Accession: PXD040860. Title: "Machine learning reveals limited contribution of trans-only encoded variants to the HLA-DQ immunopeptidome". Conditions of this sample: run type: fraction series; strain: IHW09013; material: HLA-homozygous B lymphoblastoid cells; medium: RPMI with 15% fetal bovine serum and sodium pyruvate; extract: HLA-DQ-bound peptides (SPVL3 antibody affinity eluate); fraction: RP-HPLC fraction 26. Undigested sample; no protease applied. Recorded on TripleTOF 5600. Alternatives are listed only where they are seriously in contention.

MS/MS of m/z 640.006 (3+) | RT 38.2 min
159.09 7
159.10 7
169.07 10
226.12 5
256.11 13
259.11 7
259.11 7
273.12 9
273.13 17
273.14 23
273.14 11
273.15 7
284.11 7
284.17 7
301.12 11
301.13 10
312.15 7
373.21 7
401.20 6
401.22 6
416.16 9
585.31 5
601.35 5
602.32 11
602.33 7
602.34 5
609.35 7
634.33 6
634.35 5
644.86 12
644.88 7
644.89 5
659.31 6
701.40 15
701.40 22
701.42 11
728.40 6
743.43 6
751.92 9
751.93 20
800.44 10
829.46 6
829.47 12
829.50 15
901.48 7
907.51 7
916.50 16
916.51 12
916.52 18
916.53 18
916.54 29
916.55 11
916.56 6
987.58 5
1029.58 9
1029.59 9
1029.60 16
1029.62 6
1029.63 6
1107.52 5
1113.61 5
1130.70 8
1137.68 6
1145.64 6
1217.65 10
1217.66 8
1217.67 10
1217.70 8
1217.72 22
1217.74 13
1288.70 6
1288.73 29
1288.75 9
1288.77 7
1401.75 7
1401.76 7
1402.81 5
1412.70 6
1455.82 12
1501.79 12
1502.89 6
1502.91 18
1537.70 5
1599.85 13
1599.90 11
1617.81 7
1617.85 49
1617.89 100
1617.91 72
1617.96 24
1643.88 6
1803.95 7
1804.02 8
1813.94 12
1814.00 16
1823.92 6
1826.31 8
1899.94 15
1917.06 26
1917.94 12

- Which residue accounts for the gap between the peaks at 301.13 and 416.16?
  The step is 115.03; aspartate (D) has residue mass 115.03 and matches it.

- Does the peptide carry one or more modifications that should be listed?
  Negative.

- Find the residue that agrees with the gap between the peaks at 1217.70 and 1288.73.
  The spacing comes out at 71.03. That corresponds to alanine (A), residue mass 71.04.

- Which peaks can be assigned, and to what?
  602.32 = y(5), 701.40 = y(6), 829.50 = y(7), 916.52 = y(8), 1029.60 = y(9), 1217.70 = y(11), 609.35 = y(11) 2+, 1288.73 = y(12), 644.86 = y(12) 2+, 1401.76 = y(13), 701.40 = y(13) 2+, 1502.89 = y(14), 751.93 = y(14) 2+, 1617.89 = y(15), 1803.95 = y(16), 301.13 = b(2), 416.16 = b(3), 1217.65 = b(11), 585.31 = y(5)-NH3, 1113.61 = y(10)-NH3, 743.43 = y(14)-NH3 2+, 1599.85 = y(15)-H2O, 800.44 = y(15)-H2O 2+, 284.11 = b(2)-NH3, 728.40 = b(13)-NH3 2+, 273.14 = a(2), 634.33 = parent-NH3 3+, 373.21 = TLAS internal, 401.20 = DTLA internal

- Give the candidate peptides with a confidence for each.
  NWDTLASTLSKVREQLG (0.99)

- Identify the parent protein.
  Apolipoprotein A-I (APOA1, P15497, Bos taurus), residues 72 to 88.

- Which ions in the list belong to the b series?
  b2, b3 and b11.

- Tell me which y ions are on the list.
  y5, y6, y7, y8, y9, y11, y12, y13, y14, y15 and y16.